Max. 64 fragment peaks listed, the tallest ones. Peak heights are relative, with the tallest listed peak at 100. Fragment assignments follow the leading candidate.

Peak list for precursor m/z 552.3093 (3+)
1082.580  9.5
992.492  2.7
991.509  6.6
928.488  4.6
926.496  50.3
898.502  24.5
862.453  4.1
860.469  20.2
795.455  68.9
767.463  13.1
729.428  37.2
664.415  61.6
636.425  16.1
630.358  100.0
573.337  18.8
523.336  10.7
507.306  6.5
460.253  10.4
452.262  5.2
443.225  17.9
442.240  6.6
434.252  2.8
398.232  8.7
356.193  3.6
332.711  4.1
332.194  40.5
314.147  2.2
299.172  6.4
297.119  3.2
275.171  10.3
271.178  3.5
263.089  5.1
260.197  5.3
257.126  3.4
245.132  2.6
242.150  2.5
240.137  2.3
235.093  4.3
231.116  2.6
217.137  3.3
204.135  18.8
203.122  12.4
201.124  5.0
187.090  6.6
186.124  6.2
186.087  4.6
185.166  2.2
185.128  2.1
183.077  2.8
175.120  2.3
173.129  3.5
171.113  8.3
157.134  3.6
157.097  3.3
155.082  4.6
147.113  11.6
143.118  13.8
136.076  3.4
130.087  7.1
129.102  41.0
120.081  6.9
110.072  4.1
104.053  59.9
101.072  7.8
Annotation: 147.11 [y1] | 204.14 [y2] | 275.17 [y3] | 332.19 [y4] | 460.25 [y5] | 573.34 [y6] | 630.36 [y7] | 729.43 [y8] | 860.47 [y9] | 991.51 [y10] | 452.26 [b4] | 664.42 [b6] | 332.71 [b6²⁺] | 795.46 [b7] | 398.23 [b7²⁺] | 926.50 [b8] | 1082.58 [b10] | 129.10 [y1-H2O] | 130.09 [y1-NH3] | 186.12 [y2-H2O] | 443.23 [y5-NH3] | 434.25 [b4-H2O] | 636.43 [a6] | 767.46 [a7] | 898.50 [a8] | 143.12 [internal-GL-CO] | 157.10 [internal-VG] | 171.11 [internal-GL] | 173.13 [internal-TV-CO] | 186.09 [internal-QG] | 201.12 [internal-TV] | 203.12 [internal-MV-CO] | 217.14 [internal-IM-CO] | 231.12 [internal-MV] | 235.09 [internal-MM-CO] | 242.15 [internal-LQ] | 245.13 [internal-IM] | 257.13 [internal-QGA] | 263.09 [internal-MM] | 299.17 [internal-GLQ] | 314.15 [internal-QGAG] | 356.19 [internal-GLQG] | 101.07 [Q immonium] | 104.05 [M immonium]
Call: RPPTVIMMVGLQGAGK
Posterior probability: 0.99
Error: +0.1 ppm
Explained intensity: 90%
Cleavages seen: 11 of 15
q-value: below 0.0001
Protein: Signal recognition particle protein (ffh, P37105)
Position in protein: 99-114
Taxon: Bacillus subtilis
Measured neutral mass: 1653.906 Da

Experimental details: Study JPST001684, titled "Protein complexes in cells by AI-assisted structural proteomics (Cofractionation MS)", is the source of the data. Sample origin: Bacillus subtilis subsp. subtilis str. 168. Conditions of this sample: strain: 168. Peptides were generated by digestion with trypsin. The spectra were recorded on Q Exactive.